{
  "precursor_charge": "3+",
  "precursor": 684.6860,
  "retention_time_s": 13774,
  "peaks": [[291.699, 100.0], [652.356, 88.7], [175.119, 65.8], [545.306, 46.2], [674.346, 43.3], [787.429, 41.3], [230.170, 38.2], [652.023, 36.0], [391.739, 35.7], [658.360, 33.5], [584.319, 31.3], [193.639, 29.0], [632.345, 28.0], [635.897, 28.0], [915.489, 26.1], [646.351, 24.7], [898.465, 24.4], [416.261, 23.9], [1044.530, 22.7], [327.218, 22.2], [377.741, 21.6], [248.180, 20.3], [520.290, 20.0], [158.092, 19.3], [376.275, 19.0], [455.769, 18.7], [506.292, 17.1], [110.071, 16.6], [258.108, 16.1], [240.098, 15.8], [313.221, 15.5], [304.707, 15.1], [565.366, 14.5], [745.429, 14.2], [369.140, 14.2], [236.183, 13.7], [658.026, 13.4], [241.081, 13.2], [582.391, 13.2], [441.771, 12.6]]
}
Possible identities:
1. [+229.1629]-RLT[+79.9663]AEQEQLEEQLR 0.99
Theoretical neutral mass: 2051.0251 Da
Error: +5.4 ppm
Backbone bonds with an ion: 8 of 13
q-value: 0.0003
From protein: Uncharacterized protein (CHLRE_14g630200v5, A0A2K3CYM6)
Order taken from the database: L2-Q6, Q12-L13
Interpreted peaks: 158.09 [y1-NH3+], 175.12 [y1+], 193.64 [b1++], 230.17 [whole tag], 240.10 [int(EQ-H2O)], 258.11 [int(EQ)], 291.70 [b3-H3PO4++], 327.22 [b4-H3PO4++], 391.74 [b5-H3PO4++], 416.26 [y3+], 455.77 [b6-H3PO4++], 520.29 [b7-H3PO4++], 545.31 [y4+], 582.39 [b3-H3PO4+], 584.32 [b8-H3PO4++], 652.02 [prec-H3PO4+++], 674.35 [y5+], 787.43 [y6+], 898.47 [y7-NH3+], 915.49 [y7+], 1044.53 [y8+]

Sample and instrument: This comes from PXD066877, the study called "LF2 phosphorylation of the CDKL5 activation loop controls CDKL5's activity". Organism(s): Chlamydomonas reinhardtii. Recorded for this sample: method: TMT 6-plex, Q Exactive Plus. Peptides were generated by digestion with trypsin. The experiment used HCD for fragmentation.